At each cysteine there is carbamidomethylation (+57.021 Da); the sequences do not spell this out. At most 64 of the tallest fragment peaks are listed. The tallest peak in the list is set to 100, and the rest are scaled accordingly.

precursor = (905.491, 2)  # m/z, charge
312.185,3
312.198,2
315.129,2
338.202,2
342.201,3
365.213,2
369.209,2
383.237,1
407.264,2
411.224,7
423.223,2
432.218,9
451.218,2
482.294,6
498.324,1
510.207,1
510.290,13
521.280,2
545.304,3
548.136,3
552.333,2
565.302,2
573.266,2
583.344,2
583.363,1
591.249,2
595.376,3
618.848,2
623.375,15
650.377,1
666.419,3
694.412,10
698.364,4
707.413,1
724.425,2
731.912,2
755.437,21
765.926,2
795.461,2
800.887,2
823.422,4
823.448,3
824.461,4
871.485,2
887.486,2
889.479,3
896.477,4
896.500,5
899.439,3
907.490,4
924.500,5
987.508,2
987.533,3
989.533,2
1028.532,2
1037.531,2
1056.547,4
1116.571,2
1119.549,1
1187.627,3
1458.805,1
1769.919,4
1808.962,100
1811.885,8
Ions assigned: 755.44 (y6) | 623.38 (b6) | 510.29 (b5) | 694.41 (b7) | 432.22 (y3) | 411.22 (b4) | 482.29 (a5) | 924.50 (b9) | 896.48 (parent-H2O++) | 823.45 (b8) | 545.30 (y4) | 987.53 (y8) | 342.20 (int. IEV) | 595.38 (a6) | 666.42 (a7) | 1116.57 (y9) | 795.46 (a8) | 1037.53 (b10-H2O)
Candidate: APIEVLAETMPILEQR
Confidence: 99%
Competing matches: none in contention
Modified residues: none
Theoretical neutral mass: 1808.9706 Da
Intensity explained: 35%
Bonds covered: 9 of 15
Protein match: L-lactate dehydrogenase (cytochrome) (CYB2, P00175)
Organism: Saccharomyces cerevisiae

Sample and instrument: The sample material stems from Saccharomyces cerevisiae. The enzyme used for digestion was trypsin. Acquisition was done on timsTOF Pro.